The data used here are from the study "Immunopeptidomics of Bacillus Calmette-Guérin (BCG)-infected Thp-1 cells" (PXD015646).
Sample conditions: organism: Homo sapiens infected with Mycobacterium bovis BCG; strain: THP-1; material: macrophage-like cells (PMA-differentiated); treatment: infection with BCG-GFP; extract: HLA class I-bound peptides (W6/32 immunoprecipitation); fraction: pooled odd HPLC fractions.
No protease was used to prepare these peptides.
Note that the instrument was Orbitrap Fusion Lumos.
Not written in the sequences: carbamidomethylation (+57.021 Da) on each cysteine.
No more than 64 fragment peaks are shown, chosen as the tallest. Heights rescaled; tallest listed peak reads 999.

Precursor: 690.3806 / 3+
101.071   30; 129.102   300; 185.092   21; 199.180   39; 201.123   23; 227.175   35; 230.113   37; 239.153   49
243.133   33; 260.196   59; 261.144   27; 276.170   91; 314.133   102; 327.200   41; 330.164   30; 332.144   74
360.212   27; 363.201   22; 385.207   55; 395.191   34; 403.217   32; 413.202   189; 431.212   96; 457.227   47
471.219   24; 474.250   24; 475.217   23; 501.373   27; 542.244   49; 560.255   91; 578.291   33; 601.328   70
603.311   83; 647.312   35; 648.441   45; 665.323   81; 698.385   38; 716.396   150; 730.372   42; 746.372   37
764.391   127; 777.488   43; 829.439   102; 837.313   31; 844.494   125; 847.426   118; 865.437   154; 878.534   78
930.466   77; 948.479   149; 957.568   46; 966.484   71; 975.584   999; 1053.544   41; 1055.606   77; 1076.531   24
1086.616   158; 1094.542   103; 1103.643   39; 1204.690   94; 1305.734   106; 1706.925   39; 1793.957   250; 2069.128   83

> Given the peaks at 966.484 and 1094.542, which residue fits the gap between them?
They sit 128.058 apart, and that matches glutamine (Q) (residue mass 128.059).

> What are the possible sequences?
FKSSGASVTTQPTEFKIKL (secure, 98%)

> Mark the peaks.
101.071 imm Q | 201.123 VT internal | 230.113 TQ internal | 260.196 y2 | 276.170 b2 | 363.201 b3 | 475.217 PTEF internal | 501.373 y4 | 578.291 b6 | 603.311 PTEFK internal | 647.312 b7-H2O | 648.441 y5 | 665.323 b7 | 716.396 PTEFKI internal | 764.391 b8 | 777.488 y6 | 847.426 b9-H2O | 865.437 b9 | 878.534 y7 | 948.479 b10-H2O | 957.568 y8-H2O | 966.484 b10 | 975.584 y8 | 1076.531 b11-H2O | 1086.616 y9-NH3 | 1094.542 b11 | 1103.643 y9 | 1204.690 y10 | 1305.734 y11 | 1706.925 y16 | 1793.957 y17 | 2069.128 precursor